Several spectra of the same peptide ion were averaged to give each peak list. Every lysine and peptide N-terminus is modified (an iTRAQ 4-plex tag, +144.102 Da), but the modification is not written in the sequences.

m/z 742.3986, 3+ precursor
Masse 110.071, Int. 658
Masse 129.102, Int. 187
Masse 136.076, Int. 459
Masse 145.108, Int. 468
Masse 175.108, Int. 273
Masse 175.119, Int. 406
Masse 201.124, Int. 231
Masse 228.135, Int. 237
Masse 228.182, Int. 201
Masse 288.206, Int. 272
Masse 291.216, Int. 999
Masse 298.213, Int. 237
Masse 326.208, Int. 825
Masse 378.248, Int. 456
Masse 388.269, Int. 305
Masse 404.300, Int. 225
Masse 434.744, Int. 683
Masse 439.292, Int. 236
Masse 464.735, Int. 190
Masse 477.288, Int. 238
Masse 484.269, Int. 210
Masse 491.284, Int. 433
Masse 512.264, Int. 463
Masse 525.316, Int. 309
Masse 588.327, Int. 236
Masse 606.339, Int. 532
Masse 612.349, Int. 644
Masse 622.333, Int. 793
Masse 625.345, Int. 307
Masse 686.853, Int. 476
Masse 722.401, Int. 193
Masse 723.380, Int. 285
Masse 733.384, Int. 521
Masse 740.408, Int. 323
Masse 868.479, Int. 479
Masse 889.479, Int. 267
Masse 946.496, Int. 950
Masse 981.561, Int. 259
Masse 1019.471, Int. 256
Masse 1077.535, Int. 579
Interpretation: KYSSNIFDEIQSFSK [99%]
Modified residues: only the fixed ones; Chemical formula: C93[13C]9H157N22[15N]3O30; Matched intensity: 46%; Backbone bonds with an ion: 9 of 14; Residues whose order the peaks leave open: K1-N5, F7-D8
Fragment ions:
y1 291.216
y2 378.248
y3 525.316
y4 612.349
y5 740.408
b5 868.479
b5++ 434.744
b6 981.561
b6++ 491.284
b8++ 622.333
b9++ 686.853
y5-H2O 722.401
y5-NH3 723.380
internal NI 228.135
immonium Y 136.076
cleaved tag 145.108

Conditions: Species of origin: Plasmodium falciparum. Fragment ions were generated by HCD.